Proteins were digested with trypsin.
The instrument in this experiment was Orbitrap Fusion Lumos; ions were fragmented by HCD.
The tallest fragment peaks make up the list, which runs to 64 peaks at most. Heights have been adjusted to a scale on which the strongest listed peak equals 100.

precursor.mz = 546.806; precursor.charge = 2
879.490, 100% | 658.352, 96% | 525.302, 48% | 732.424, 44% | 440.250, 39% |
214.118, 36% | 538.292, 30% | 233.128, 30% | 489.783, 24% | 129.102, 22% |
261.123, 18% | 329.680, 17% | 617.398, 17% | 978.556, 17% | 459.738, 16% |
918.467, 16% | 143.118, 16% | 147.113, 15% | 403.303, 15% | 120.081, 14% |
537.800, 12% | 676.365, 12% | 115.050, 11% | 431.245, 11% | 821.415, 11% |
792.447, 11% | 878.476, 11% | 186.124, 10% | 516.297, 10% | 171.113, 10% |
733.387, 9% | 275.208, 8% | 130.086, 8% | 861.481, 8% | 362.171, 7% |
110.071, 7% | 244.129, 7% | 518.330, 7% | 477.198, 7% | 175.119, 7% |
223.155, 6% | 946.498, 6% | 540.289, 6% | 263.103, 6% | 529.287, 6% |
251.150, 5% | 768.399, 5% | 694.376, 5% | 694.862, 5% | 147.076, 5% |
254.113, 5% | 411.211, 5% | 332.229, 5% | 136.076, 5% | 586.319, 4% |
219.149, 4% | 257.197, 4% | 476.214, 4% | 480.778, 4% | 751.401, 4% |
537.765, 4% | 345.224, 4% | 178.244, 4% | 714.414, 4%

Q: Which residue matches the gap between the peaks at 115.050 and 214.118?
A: The spacing comes out at 99.068. That corresponds to valine (V), residue mass 99.068.

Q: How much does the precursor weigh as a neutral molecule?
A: In daltons, 1091.597, from (m/z − 1.00728) × 2.

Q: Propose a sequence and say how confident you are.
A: (+43.01)-AVFDVDKKK (prob. 85%); or none of these (prob. 15%)

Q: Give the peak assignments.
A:
| m/z | ion |
|---|---|
| 115.050 | b1 |
| 120.081 | immonium F |
| 129.102 | y1-H2O |
| 130.086 | y1-NH3 |
| 147.113 | y1 |
| 186.124 | a2 |
| 214.118 | b2 |
| 244.129 | int DK |
| 257.197 | y2-H2O |
| 263.103 | int FD |
| 275.208 | y2 |
| 362.171 | int VFD |
| 403.303 | y3 |
| 431.245 | y7-H2O^2+ |
| 440.250 | y7^2+ |
| 476.214 | b4 |
| 477.198 | int FDVD |
| 480.778 | y8-H2O^2+ |
| 489.783 | y8^2+ |
| 518.330 | y4 |
| 537.800 | p-H2O^2+ |
| 538.292 | p-NH3^2+ |
| 617.398 | y5 |
| 714.414 | y6-H2O |
| 732.424 | y6 |
| 861.481 | y7-H2O |
| 879.490 | y7 |
| 946.498 | b8 |
| 978.556 | y8 |